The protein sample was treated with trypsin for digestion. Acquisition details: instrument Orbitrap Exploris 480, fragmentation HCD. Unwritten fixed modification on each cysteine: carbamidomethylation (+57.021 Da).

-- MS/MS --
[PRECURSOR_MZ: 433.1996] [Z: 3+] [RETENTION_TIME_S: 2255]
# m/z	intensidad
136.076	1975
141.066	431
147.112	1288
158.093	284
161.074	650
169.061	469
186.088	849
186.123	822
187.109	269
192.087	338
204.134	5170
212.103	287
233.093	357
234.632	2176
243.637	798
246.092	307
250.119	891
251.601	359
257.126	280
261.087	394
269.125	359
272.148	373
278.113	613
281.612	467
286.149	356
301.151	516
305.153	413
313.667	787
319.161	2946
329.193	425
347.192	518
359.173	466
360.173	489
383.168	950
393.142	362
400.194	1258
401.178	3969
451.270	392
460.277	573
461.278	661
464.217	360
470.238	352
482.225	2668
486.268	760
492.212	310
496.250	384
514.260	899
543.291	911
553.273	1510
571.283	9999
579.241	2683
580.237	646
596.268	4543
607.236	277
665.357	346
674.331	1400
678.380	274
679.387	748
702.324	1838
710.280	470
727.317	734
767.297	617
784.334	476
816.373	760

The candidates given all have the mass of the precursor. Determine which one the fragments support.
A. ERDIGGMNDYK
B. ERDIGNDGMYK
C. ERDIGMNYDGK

The peptide is ERDIGMNYDGK (C). Per candidate, the matched b and y ions number 7 for A, 7 for B and 13 for C.

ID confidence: 0.99
Peak identities: b5+ 571.28, y2+ 204.13, y5+ 596.27, b3+ 401.18, y3+ 319.16, y5-NH3+ 579.24, y4+ 482.23, imm. Y 136.08, b6+ 702.32, b5-H2O+ 553.27, a6+ 674.33, y1+ 147.11, b3-H2O+ 383.17, a5+ 543.29, b4+ 514.26, internal-NY-CO 250.12, y2-H2O+ 186.12, a4+ 486.27, b7+ 816.37, y6+ 727.32, y7-NH3+ 767.30, internal-NY 278.11, y3-H2O+ 301.15, y7+ 784.33, y6-NH3+ 710.28, b4-H2O+ 496.25, internal-NYD 393.14, y4-H2O+ 464.22, b2-NH3+ 269.13, b2+ 286.15, b3-H2O++ 192.09, internal-MN 246.09, y2-NH3+ 187.11